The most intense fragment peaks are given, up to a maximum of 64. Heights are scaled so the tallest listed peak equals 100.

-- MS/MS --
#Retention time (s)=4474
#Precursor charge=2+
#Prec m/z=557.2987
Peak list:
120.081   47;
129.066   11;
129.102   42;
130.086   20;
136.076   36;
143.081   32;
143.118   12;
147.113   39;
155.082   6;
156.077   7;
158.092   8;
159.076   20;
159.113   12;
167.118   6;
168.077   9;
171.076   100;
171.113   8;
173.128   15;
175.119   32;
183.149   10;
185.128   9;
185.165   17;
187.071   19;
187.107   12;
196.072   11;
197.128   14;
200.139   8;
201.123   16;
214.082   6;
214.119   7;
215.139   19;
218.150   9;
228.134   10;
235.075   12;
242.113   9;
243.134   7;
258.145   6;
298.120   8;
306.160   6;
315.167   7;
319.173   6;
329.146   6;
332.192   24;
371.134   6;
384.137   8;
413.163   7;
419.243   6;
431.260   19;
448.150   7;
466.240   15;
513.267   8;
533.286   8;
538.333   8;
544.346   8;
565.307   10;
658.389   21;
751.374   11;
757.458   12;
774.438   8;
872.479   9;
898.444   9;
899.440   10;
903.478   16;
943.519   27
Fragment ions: {"129.102": "y1-H2O", "130.086": "y1-NH3", "143.081": "a1", "147.113": "y1", "171.076": "b1", "200.139": "y2-H2O", "201.123": "y2-NH3", "214.119": "a2", "218.150": "y2", "242.113": "b2", "315.167": "y3-NH3", "329.146": "a3", "332.192": "y3", "431.260": "y4", "544.346": "y5", "658.389": "y6", "757.458": "y7", "872.479": "y8", "943.519": "y9"}
Best hit: [+42.0106]-QADVNLVNAK
Certainty: probable, 90%
PTMs: acetylation on the N-terminus | Molecular formula: C47H80N14O17 | Error: +0.2 ppm | Share of listed intensity explained: 44% | Precursor neutral mass: 1112.583 Da | Order not shown by the fragments: none

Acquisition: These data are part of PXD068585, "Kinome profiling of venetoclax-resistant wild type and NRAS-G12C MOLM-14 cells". The specimen is from Homo sapiens. The study asks how acute myeloid leukemia cells become resistant to venetoclax and gilteritinib, with RAS pathway stimulation as the suspected cause. Kinome profiling by multiplexed kinase inhibitor bead enrichment compared MOLM-14 cells with wild type or G12C-mutant NRAS, either treatment-naive or venetoclax resistant. Experimental condition: strain: MOLM-14; material: cells; genotype: NRAS G12C; extract: multiplexed kinase inhibitor bead enrichment. Proteolysis: trypsin. The fragmentation method was HCD, and the measurements were made on Q Exactive HF.